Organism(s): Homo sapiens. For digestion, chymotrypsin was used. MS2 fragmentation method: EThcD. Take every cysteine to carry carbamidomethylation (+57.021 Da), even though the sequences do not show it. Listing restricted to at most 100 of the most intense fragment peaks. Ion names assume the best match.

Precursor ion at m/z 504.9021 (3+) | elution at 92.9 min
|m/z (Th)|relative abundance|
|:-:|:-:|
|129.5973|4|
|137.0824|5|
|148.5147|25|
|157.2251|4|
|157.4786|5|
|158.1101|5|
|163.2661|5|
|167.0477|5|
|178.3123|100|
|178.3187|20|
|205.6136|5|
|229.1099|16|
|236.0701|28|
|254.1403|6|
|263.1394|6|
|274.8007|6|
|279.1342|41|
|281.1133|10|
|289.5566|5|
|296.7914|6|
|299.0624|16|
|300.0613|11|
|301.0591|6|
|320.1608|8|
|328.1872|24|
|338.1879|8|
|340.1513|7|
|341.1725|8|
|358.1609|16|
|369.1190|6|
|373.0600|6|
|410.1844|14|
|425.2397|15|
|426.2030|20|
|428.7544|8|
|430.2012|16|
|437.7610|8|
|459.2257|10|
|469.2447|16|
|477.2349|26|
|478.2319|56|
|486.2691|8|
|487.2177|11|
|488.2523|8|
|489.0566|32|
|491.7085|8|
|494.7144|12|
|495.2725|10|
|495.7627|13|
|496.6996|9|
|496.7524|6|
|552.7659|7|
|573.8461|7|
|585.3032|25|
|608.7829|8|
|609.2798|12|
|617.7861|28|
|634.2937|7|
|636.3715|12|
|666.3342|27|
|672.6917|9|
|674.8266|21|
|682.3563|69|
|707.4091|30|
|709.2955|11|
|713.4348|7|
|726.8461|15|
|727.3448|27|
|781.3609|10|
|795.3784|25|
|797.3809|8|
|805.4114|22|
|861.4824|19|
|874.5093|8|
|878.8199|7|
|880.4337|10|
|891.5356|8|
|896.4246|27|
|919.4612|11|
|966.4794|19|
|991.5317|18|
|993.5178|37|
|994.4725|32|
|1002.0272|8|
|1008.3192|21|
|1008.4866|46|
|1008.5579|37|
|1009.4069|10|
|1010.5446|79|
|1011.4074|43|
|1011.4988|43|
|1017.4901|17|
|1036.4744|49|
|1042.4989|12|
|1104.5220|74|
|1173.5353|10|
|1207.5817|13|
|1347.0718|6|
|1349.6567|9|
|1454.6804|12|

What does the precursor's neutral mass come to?
Using (m/z − 1.00728) × 3, the mass is 1511.684 Da.

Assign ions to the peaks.
279.1342 y2, 426.2030 y3, 410.1844 z3, 709.2955 z6, 1036.4744 z9, 1173.5353 z10, 617.7861 b10(2+), 341.1725 c2, 478.2319 c3, 805.4114 c6, 1017.4901 c8, 1104.5220 c9, 552.7659 c9(2+), 674.8266 c11(2+), 608.7829 b10-18(2+), 328.1872 int. LVD

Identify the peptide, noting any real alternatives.
* HWHLVDDPSFPY 99%

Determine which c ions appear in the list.
c2, c3, c6, c8, c9 and c11.

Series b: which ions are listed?
b10.